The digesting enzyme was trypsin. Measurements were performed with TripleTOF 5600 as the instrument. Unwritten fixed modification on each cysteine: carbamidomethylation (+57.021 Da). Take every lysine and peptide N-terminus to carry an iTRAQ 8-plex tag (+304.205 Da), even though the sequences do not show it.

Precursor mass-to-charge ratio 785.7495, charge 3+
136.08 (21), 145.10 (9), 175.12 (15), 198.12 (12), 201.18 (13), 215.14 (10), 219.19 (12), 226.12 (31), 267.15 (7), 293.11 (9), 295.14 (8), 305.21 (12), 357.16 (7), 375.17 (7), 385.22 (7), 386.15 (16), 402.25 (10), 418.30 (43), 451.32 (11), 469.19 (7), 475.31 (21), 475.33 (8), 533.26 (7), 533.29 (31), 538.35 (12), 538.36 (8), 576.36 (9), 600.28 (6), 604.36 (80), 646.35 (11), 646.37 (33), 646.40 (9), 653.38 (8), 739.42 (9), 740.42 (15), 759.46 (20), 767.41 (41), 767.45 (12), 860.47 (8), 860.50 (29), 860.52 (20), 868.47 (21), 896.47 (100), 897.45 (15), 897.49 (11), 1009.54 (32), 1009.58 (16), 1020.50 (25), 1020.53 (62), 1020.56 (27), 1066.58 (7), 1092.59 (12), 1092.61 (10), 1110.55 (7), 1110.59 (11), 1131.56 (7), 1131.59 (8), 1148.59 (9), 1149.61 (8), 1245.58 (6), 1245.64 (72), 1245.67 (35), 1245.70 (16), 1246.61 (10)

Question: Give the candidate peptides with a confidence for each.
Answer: LGEYELTPQCTLIMNLR
Conf.: 99%
Other contenders: n/a

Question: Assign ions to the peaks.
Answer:
b5+: 896.47
b3+: 604.36
y10+: 1245.64
y8+: 1020.53
b1+: 418.30
b4+: 767.41
y5+: 646.37
b6+: 1009.54
y4+: 533.29
internal PQ: 226.12
y7+: 860.50
b2+: 475.31
a5+: 868.47
Y immonium: 136.08
y6+: 759.46
internal PQC: 386.15
y1+: 175.12
internal PQ-CO: 198.12
b7-H2O+: 1092.59
b7+: 1110.59
internal LT: 215.14
y3+: 402.25
y9+: 1148.59
a4+: 739.42
a3+: 576.36
internal EY: 293.11
y4++: 267.15
y9-NH3+: 1131.56
internal CTL: 375.17
y3-NH3+: 385.22
internal PQCTL: 600.28